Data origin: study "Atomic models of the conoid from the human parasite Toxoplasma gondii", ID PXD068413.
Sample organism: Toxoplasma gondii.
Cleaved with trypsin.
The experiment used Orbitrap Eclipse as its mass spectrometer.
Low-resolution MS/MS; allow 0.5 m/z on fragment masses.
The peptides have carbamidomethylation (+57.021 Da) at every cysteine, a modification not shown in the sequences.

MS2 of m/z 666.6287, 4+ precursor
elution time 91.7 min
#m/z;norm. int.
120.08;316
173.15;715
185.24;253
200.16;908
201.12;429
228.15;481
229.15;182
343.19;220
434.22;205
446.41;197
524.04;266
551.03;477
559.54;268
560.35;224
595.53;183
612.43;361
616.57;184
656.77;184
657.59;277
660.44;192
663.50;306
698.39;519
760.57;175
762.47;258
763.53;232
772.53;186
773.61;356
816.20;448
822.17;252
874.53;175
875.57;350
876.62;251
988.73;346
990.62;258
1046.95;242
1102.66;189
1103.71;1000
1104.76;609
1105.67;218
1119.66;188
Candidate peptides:
* SIQQDPQAIKELLVSQIMQIKPR | probable, 90%
Mods: none | Elemental formula: C117H203N33O35S | Monoisotopic mass: 2662.4840 Da | Precursor mass error: +0.6 ppm | Matched intensity: 20% | Cleavages seen: 5 of 22 | From protein: Rhoptry neck protein RON3 (RON3, S8EX30) | Neutral mass: 2662.486 Da | Stretches of unproven order: S1-I2, Q3-D5, P6-L12, L13-V14, S15-I17, M18-R23
Peak assignments:
  772.53 y6+
  551.03 y9++
  656.77 y11++
  1046.95 y18++
  698.39 y18+++
  822.17 y21+++
  173.15 a2+